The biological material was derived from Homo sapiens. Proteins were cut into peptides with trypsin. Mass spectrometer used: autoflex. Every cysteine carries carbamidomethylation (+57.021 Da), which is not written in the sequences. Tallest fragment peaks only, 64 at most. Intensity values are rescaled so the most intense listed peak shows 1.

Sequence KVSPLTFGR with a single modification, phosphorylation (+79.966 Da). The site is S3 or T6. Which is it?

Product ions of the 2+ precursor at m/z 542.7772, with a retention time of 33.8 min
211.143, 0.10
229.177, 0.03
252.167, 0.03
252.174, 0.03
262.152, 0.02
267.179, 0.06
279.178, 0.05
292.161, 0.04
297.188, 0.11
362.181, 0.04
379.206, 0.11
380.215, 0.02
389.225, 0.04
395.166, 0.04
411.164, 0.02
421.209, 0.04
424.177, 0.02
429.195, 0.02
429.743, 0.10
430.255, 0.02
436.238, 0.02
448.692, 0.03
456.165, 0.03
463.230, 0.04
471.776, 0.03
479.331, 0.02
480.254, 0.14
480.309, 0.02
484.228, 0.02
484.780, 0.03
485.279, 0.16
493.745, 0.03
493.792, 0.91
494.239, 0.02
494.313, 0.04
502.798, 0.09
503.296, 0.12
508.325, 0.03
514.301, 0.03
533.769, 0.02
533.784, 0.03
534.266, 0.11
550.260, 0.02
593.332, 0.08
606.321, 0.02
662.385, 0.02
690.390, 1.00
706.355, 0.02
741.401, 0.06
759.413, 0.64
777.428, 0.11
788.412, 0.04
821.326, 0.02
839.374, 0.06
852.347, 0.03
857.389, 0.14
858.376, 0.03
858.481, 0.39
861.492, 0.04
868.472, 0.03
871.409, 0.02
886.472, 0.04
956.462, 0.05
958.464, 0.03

The peptide is KVS(ph)PLTFGR, with the modification on S3. Ion(s) y4 at 480.254, y5 at 593.332 and y6 at 690.390: match for S3, no match for T6.

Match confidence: near certain
Explained peaks: y3 +FGR at 379.206, y4 +T at 480.254, y5 +L at 593.332, y6 +P at 690.390, y7 +S(ph) at 857.389, y7++ at 429.195, y8 +V at 956.462, b3 +KVS(ph) at 395.166, b6 +PLT at 706.355, y3-NH3 at 362.181, y4-NH3 at 463.230, y7-H3PO4 at 759.413, y7-H2O at 839.374, y7-H3PO4++ at 380.215, y8-H3PO4 at 858.481, y8-H3PO4++ at 429.743, b2-NH3 at 211.143, b3-H3PO4 at 297.188, p-H3PO4++ at 493.792, p-H2O++ at 533.769, p-NH3++ at 534.266